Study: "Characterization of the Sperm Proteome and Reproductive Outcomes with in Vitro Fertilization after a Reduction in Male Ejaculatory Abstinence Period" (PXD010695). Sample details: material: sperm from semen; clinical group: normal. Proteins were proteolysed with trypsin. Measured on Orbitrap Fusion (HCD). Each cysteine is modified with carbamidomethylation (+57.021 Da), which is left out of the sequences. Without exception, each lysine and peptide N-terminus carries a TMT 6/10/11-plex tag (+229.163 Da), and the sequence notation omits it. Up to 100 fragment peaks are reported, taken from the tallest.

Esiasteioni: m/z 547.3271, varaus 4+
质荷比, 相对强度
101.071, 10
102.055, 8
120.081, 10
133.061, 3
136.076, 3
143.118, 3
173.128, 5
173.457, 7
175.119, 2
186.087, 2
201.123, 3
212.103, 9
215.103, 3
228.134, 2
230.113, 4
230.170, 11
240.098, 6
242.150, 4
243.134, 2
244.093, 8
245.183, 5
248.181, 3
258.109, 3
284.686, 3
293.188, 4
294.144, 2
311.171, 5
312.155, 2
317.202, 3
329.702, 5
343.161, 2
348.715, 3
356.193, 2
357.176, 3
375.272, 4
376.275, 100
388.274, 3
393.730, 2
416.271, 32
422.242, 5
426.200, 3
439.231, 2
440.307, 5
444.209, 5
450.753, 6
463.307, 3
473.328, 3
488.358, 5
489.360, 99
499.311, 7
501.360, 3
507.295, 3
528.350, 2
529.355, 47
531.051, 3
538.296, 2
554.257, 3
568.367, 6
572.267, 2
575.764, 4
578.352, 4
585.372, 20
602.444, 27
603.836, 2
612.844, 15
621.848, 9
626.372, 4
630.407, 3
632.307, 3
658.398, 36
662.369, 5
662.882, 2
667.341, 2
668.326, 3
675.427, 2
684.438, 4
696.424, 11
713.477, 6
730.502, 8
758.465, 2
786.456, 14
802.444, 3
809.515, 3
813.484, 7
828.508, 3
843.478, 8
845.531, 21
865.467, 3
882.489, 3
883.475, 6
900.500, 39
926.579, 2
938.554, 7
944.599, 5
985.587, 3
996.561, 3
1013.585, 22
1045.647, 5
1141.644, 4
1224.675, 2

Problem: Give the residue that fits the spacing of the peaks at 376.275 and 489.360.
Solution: The distance between the peaks is 113.085, which fits the residue mass of leucine or isoleucine (L/I), 113.084.

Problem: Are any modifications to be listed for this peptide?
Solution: No, nothing to report.

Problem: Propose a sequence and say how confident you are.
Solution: SVIEQGGIQTVDQLIK
P(correct): 0.99
Alternative assignments: none close

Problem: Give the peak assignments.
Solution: imm Q (101.071) | imm E (102.055) | int(TV-CO) (173.128) | int(QG) (186.087) | int(TV) (201.123) | int(QT-H2O) (212.103) | int(VD) (215.103) | int(GGI) (228.134) | int(QT) (230.113) | whole tag (230.170) | int(EQ-H2O) (240.098) | int(IQ) (242.150) | int(IE) (243.134) | int(DQ) (244.093) | y2++ (245.183) | int(EQ) (258.109) | b1+ (317.202) | int(VDQ) (343.161) | int(QGGI) (356.193) | int(DQL) (357.176) | y1+ (376.275) | a2+ (388.274) | b2+ (416.271) | int(QTVD) (444.209) | y2+ (489.360) | a3+ (501.360) | b3+ (529.355) | y8-H2O++ (578.352) | y3+ (602.444) | a4+ (630.407) | b4+ (658.398) | y4-NH3+ (713.477) | y4+ (730.502) | a5+ (758.465) | b5+ (786.456) | y5-NH3+ (828.508) | b6+ (843.478) | y5+ (845.531) | b7-H2O+ (882.489) | b7-NH3+ (883.475) | b7+ (900.500) | y6+ (944.599) | a8+ (985.587) | b8-NH3+ (996.561) | b8+ (1013.585) | y7+ (1045.647) | b9+ (1141.644) | b10-H2O+ (1224.675)